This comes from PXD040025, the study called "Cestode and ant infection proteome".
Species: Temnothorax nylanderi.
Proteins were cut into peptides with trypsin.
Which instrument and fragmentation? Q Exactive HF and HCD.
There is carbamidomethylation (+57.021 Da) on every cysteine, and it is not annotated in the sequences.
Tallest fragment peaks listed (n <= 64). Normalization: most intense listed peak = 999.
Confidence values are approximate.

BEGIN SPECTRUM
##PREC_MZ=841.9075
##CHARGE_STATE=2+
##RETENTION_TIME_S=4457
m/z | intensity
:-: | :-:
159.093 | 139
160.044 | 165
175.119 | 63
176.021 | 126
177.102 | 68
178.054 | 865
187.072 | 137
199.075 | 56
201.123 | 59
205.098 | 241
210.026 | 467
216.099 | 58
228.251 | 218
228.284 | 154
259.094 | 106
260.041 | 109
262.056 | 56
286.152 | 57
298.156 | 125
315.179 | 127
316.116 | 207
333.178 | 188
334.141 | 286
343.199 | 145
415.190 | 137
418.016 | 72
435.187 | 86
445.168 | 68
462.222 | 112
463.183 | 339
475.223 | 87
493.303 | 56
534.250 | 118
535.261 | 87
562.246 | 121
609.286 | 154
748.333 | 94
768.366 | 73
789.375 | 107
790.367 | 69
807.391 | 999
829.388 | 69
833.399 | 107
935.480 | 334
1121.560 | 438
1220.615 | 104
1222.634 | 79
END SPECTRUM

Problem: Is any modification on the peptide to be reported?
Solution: Modifications to report: none.

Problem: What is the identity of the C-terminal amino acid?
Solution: Lysine (K).

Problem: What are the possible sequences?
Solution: FGEEVWKPTFEGEK, firm, 99%

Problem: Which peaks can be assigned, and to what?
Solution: 159.093 (immonium W); 177.102 (a2+); 187.072 (GE internal); 205.098 (b2+); 259.094 (EE internal); 316.116 (GEE internal); 333.178 (y3+); 334.141 (b3+); 435.187 (a4+); 445.168 (b4-H2O+); 462.222 (y4+); 463.183 (b4+); 475.223 (PTFE internal); 562.246 (b5+); 609.286 (y5+); 748.333 (b6+); 768.366 (y13++); 789.375 (y7-H2O+); 790.367 (y7-NH3+); 807.391 (y7+); 833.399 (precursor-NH3++); 935.480 (y8+); 1121.560 (y9+); 1220.615 (y10+)

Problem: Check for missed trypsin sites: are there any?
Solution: None were missed.

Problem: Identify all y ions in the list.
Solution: y3, y4, y5, y7, y8, y9, y10 and y13.

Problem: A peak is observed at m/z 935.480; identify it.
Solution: m/z 935.480 = y8+; the last 8 residues (KPTFEGEK), charge 1+.

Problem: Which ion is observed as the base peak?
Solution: Assignment for m/z 807.391: y7+, i.e. the last 7 residues (PTFEGEK), charge 1+.